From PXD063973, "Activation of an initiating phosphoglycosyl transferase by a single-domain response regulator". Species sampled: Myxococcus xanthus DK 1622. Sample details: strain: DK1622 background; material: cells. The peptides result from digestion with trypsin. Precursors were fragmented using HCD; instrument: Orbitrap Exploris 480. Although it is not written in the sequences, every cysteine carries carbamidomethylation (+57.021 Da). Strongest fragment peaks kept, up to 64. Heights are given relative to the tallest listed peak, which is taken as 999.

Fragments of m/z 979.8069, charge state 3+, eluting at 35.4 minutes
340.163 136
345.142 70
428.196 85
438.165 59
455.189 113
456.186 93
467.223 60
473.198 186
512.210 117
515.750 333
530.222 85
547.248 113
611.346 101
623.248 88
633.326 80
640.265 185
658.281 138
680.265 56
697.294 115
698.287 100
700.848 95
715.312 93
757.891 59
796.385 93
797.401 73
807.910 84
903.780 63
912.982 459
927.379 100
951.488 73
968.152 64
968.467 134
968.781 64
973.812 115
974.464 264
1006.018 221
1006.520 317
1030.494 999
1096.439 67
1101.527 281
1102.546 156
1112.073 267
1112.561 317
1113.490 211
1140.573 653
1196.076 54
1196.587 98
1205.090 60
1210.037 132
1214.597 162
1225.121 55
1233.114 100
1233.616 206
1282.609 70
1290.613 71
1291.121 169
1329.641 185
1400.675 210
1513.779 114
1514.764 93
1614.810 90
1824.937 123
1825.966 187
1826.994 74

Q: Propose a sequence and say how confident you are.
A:
- AGTQDGQGPDWPLTLADLAPHYETVER (confidence 99%)

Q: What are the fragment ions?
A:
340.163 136 b4-H2O
345.142 70 internal-TQD
428.196 85 ?
438.165 59 ?
455.189 113 b5-H2O
456.186 93 internal-GPDW
467.223 60 y7^2
473.198 186 b5
512.210 117 b6-H2O
515.750 333 y8^2
530.222 85 b6
547.248 113 ?
611.346 101 ?
623.248 88 ?
633.326 80 y5
640.265 185 b7-H2O
658.281 138 b7
680.265 56 ?
697.294 115 b8-H2O
698.287 100 b8-NH3
700.848 95 y12^2
715.312 93 b8
757.891 59 ?
796.385 93 y6
797.401 73 ?
807.910 84 y14^2
903.780 63 ?
912.982 459 y16^2
927.379 100 b10
951.488 73 ?
968.152 64 ?
968.467 134 ?
968.781 64 ?
973.812 115 precursor-H2O^3
974.464 264 ?
1006.018 221 y17^2
1006.520 317 y17^2 isotope
1030.494 999 y8
1096.439 67 b11-NH3
1101.527 281 y9
1102.546 156 ?
1112.073 267 y19^2
1112.561 317 ?
1113.490 211 ?
1140.573 653 y20^2
1196.076 54 y21-NH3^2
1196.587 98 y10-H2O
1205.090 60 ?
1210.037 132 ?
1214.597 162 y10
1225.121 55 ?
1233.114 100 y22^2
1233.616 206 y22^2 isotope
1282.609 70 ?
1290.613 71 y23^2
1291.121 169 y23^2 isotope
1329.641 185 y11
1400.675 210 y12
1513.779 114 y13
1514.764 93 ?
1614.810 90 y14
1824.937 123 y16
1825.966 187 ?
1826.994 74 ?